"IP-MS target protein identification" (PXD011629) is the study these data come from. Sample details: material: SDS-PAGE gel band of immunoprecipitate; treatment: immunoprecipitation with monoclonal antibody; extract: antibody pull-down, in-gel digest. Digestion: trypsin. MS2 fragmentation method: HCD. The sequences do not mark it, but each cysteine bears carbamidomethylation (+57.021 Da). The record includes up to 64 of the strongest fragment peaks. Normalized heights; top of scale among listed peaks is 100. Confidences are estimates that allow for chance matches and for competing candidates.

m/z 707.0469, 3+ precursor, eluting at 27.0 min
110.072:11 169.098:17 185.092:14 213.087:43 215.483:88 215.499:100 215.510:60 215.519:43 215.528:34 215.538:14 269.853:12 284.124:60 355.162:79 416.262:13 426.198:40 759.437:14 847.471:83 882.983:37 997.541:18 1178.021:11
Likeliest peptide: DPAAAPATGNKKTHLTELQR, 90%
Formula: C90H151N29O30; Theoretical neutral mass: 2118.1182 Da; Explained intensity: 54%; Cleavages seen: 7 of 19; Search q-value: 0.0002; Protein match: 2-oxoglutarate dehydrogenase complex component E1 (OGDH, Q02218); Measured neutral mass: 2118.119 Da
Annotated peaks: 847.471: y15++; 355.162: b4; 284.124: b3; 213.087: b2; 426.198: b5; 882.983: y16++; 997.541: y8; 169.098: internal PA; 185.092: a2; 759.437: y6; 416.262: y3; 110.072: imm(H)